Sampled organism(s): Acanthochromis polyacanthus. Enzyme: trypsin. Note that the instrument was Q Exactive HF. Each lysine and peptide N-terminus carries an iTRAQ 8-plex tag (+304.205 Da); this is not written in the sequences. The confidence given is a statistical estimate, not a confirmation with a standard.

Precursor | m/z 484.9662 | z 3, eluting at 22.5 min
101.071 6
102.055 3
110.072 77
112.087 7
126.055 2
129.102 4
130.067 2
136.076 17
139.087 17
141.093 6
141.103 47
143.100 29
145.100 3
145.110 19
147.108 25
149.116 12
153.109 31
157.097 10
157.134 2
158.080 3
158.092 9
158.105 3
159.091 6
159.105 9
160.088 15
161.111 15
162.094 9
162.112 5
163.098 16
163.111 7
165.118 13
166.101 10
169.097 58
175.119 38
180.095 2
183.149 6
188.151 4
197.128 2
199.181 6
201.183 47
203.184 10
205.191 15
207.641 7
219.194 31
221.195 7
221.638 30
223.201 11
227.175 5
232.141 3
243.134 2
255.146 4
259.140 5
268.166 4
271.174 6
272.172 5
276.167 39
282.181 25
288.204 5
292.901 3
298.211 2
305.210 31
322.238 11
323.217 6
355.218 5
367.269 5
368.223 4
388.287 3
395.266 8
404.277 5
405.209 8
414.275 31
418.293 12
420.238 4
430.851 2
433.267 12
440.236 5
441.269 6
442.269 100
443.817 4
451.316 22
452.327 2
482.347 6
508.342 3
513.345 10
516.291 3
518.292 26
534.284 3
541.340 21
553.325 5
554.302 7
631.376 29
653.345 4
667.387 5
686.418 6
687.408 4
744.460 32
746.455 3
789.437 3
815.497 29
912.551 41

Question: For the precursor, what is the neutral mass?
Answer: Subtract 1.00728 from the m/z and multiply the result by 3: 1451.877 Da.

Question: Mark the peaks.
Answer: 442.27 is b1, 110.07 is H immonium, 912.55 is y8, 276.17 is y2, 175.12 is y1, 744.46 is y6, 414.28 is a1, 305.21 is intact tag, 221.64 is b1++, 631.38 is y5, 815.50 is y7, 518.29 is y4, 282.18 is internal-PAL, 541.34 is b2, 513.35 is a2, 158.09 is y1-NH3, 395.27 is internal-PALL, 405.21 is y3, 112.09 is R-NH3 immonium, 271.17 is b2++, 259.14 is y2-NH3, 355.22 is b4++, 268.17 is internal-VPA, 102.06 is E immonium, 298.21 is internal-ALL

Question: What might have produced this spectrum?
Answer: HVPALLLETR, 99%

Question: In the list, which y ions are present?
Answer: y1, y2, y3, y4, y5, y6, y7 and y8.

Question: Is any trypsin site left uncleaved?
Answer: No, none.

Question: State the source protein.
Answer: Acetoacetyl-CoA synthetase (A0A3Q1EMY5), residues 619 to 628.

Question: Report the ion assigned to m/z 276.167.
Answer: It is y2 at m/z 276.167: the last 2 residues (TR), charge 1+.